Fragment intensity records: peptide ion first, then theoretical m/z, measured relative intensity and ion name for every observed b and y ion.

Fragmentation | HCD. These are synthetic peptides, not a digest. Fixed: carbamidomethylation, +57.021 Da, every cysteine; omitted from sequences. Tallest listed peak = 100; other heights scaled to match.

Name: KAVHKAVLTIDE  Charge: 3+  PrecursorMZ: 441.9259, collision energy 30
148.060: 100 = y1;
200.139: 8 = b2;
263.087: 89 = y2;
299.208: 10 = b3;
318.203: 3 = b6^2+;
367.737: 10 = b7^2+;
424.279: 21 = b8^2+;
436.267: 25 = b4;
474.803: 62 = b9^2+;
531.345: 10 = b10^2+;
564.362: 3 = b5;
588.859: 23 = b11^2+;
635.399: 8 = b6;
734.467: 15 = b7;
847.551: 15 = b8;
948.599: 14 = b9

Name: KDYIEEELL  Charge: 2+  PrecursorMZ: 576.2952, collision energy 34
132.102: 86 = y1;
244.129: 16 = b2;
245.186: 35 = y2;
407.193: 10 = b3;
520.277: 26 = b4;
649.319: 22 = b5;
778.362: 37 = b6;
907.404: 100 = b7;
1020.488: 22 = b8

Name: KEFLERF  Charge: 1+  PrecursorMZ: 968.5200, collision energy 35
166.086: 7 = y1;
258.145: 21 = b2;
322.187: 77 = y2;
405.213: 38 = b3;
451.230: 11 = y3;
518.297: 24 = b4;
564.314: 37 = y4;
647.340: 24 = b5;
711.382: 100 = y5;
803.441: 49 = b6;
840.425: 6 = y6

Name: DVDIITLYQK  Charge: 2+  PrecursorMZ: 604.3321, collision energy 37
147.113: 9 = y1;
215.103: 77 = b2;
275.171: 26 = y2;
330.130: 100 = b3;
438.235: 49 = y3;
551.319: 19 = y4;
652.366: 33 = y5;
765.451: 28 = y6;
878.535: 5 = y7;
993.562: 12 = y8

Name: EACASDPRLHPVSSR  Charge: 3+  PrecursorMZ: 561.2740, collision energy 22
524.804: 100 = y9^2+;
545.304: 8 = y5;
625.834: 12 = y11^2+;
634.214: 12 = b6;
661.352: 20 = y12^2+;
741.368: 20 = y13^2+

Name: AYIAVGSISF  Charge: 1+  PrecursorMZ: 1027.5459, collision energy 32
166.086: 1 = y1;
235.108: 40 = b2;
253.118: 10 = y2;
348.192: 100 = b3;
366.202: 2 = y3;
419.229: 78 = b4;
510.256: 1 = y5;
518.297: 21 = b5;
575.319: 8 = b6;
609.324: 3 = y6;
662.351: 10 = b7;
680.361: 1 = y7

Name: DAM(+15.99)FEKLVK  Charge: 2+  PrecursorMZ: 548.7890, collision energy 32
147.113: 100 = y1;
187.071: 57 = b2;
246.181: 35 = y2;
334.107: 49 = b3;
359.265: 17 = y3;
382.239: 5 = y6^2+;
455.757: 48 = y7^2+;
481.175: 8 = b4;
487.360: 23 = y4;
491.276: 39 = y8^2+;
610.218: 18 = b5;
616.403: 30 = y5;
763.471: 76 = y6;
851.397: 33 = b7;
910.507: 17 = y7;
950.465: 15 = b8

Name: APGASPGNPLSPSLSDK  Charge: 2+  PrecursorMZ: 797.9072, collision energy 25
147.113: 6 = y1;
169.097: 5 = b2;
226.119: 12 = b3;
262.140: 5 = y2;
297.156: 17 = b4;
349.172: 13 = y3;
384.188: 44 = b5;
462.256: 2 = y4;
538.262: 3 = b7;
549.288: 2 = y5;
606.317: 25 = y12^2+;
646.341: 48 = y6;
649.833: 27 = y13^2+;
652.305: 23 = b8;
685.352: 2 = y14^2+;
713.862: 6 = y15^2+;
733.373: 21 = y7;
762.389: 55 = y16^2+;
846.457: 4 = y8;
862.442: 11 = b10;
943.509: 49 = y9;
949.474: 20 = b11;
1057.552: 5 = y10;
1114.574: 6 = y11;
1133.559: 1 = b13;
1211.627: 100 = y12;
1246.643: 6 = b14;
1298.659: 28 = y13;
1333.675: 3 = b15;
1426.717: 13 = y15;
1448.702: 5 = b16

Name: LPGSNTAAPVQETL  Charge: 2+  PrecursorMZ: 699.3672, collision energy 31
132.102: 18 = y1;
211.144: 3 = b2;
233.150: 49 = y2;
362.192: 4 = y3;
490.251: 6 = y4;
570.288: 5 = b6;
641.325: 15 = b7;
686.372: 18 = y6;
712.362: 100 = b8;
908.484: 61 = b10;
1036.542: 16 = b11;
1165.585: 10 = b12

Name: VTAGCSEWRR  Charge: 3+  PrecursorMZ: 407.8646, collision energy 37
175.119: 91 = y1;
201.123: 17 = b2;
259.153: 26 = y3^2+;
323.675: 4 = y4^2+;
331.220: 4 = y2;
367.191: 11 = y5^2+;
447.206: 14 = y6^2+;
475.717: 55 = y7^2+;
511.235: 100 = y8^2+;
517.299: 8 = y3;
524.237: 1 = b9^2+;
561.759: 69 = y9^2+;
646.342: 2 = y4;
733.374: 6 = y5;
893.405: 1 = y6;
950.426: 4 = y7